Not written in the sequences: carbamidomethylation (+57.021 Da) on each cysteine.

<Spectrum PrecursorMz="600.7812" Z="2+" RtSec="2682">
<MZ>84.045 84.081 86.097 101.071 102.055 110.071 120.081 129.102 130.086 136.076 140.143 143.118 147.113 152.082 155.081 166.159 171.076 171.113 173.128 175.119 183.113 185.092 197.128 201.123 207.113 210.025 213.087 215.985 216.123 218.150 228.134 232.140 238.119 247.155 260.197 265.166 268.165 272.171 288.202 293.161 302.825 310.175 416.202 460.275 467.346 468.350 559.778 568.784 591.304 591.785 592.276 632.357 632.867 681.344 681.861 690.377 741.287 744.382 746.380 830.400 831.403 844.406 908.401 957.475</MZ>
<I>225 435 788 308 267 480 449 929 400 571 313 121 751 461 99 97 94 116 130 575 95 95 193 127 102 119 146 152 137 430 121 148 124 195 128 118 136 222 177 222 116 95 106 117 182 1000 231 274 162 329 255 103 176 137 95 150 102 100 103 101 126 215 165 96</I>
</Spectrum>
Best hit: [Acetyl]-HLDM[Oxidation]ADLEAK
Chance of being right: 35%
Peak identities: 84.045 -> imm. E-H2O | 84.081 -> imm. K-NH3 | 86.097 -> imm. L/I | 102.055 -> imm. E | 110.071 -> imm. H | 129.102 -> y1-H2O | 130.086 -> y1-NH3 | 147.113 -> y1 | 152.082 -> a1 | 201.123 -> y2-NH3 | 218.150 -> y2 | 265.166 -> a2 | 293.161 -> b2 | 460.275 -> y4 | 568.784 -> prec-CH4SO++ | 741.287 -> b6 | 844.406 -> y8-CH4SO | 908.401 -> y8

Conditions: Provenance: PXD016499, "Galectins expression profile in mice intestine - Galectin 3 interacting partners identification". Material from Mus musculus was analysed. Recorded for this sample: strain: C57BL/6; material: jejunum enterocytes. enzyme=trypsin. MS/MS fragmentation: HCD.